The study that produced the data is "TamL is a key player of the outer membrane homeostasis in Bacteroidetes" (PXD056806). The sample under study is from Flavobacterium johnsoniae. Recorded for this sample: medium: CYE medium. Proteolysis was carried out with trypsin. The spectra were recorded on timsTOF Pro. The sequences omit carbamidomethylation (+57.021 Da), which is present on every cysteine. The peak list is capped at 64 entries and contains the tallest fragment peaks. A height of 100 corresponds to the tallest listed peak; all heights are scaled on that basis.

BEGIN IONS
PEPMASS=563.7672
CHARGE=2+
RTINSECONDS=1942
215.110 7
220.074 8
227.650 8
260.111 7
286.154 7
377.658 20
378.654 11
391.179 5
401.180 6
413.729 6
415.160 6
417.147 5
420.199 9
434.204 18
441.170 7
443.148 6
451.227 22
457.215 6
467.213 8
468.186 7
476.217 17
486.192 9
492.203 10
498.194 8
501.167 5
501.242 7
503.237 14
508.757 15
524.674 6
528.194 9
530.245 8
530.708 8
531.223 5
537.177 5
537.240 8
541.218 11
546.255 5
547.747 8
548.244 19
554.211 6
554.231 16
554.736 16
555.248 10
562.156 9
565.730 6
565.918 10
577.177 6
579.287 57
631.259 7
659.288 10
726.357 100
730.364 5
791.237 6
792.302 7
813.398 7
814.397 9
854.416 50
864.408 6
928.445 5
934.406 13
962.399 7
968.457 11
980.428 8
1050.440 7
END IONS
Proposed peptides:
1. SANQFQFER, probability 99%
Mods: none
Formula: C49H71N15O16
Mass error: -0.4 ppm
Intensity explained: 45%
Bonds covered: 5 of 8
Species: Flavobacterium johnsoniae
Observed mass: 1125.520 Da
Fragment matches: y2-H2O = 286.154 | b4 = 401.180 | y3-NH3 = 434.204 | y3 = 451.227 | y7-NH3^2 = 476.217 | b5-NH3 = 531.223 | b5 = 548.244 | p-NH3^2 = 555.248 | y4 = 579.287 | y5 = 726.357 | y6 = 854.416 | b8-H2O = 934.406 | y7 = 968.457